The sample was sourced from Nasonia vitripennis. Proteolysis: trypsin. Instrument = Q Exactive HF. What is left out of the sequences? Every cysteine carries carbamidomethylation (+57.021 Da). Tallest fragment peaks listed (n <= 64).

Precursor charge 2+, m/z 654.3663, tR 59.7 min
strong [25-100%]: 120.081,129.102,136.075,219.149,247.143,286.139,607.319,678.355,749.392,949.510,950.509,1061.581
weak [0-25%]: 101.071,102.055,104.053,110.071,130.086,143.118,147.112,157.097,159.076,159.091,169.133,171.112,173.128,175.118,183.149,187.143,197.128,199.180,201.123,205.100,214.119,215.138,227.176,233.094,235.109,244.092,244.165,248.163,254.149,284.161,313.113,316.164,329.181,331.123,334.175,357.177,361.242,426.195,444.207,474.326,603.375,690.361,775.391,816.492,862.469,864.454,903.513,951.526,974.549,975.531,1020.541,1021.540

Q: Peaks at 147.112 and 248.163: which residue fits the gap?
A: The observed gap, 101.051, agrees with the residue mass of threonine (T), 101.048.

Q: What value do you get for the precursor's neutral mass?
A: 1306.718 Da, calculated as (m/z − 1.00728) × 2.

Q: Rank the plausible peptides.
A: VFSASNVELITK 99%

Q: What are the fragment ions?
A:
147.112 → y1
248.163 → y2
361.242 → y3
474.326 → y4
603.375 → y5
903.513 → y8
974.549 → y9
1061.581 → y10
247.143 → b2
334.175 → b3
129.102 → y1-H2O
130.086 → y1-NH3
316.164 → b3-H2O
219.149 → a2
102.055 → immonium E
120.081 → immonium F

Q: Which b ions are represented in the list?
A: b2 and b3.

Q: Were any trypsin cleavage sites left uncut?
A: There are none.